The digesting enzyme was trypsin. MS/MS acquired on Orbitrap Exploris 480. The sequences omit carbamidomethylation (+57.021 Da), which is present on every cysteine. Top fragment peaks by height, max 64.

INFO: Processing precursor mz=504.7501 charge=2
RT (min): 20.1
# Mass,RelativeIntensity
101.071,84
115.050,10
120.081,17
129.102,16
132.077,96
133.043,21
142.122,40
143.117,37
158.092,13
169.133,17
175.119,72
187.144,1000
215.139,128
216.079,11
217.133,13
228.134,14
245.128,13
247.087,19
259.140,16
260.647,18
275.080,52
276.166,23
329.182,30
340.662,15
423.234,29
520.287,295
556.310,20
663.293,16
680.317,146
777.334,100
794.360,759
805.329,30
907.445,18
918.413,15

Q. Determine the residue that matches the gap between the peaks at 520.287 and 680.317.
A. Gap 160.030: cysteine (C) with carbamidomethylation, residue mass 160.031.

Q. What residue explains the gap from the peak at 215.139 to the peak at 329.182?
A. Gap of 114.043 observed, consistent with residue mass 114.043 for asparagine (N).

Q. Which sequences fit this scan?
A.
* TINCPFTR - near certain

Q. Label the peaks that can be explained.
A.
120.081	immonium F
133.043	immonium C(cam)
158.092	y1-17
175.119	y1
187.144	a2
215.139	b2
217.133	int. PF-28
228.134	int. IN
245.128	int. PF
247.087	int. NC-28
259.140	y2-17
260.647	y4^2
275.080	int. NC
276.166	y2
329.182	b3
340.662	y5^2
423.234	y3
520.287	y4
663.293	y5-17
680.317	y5
777.334	y6-17
794.360	y6
907.445	y7

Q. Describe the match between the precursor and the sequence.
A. The calculated m/z is 504.7502, so the error is -0.2 ppm.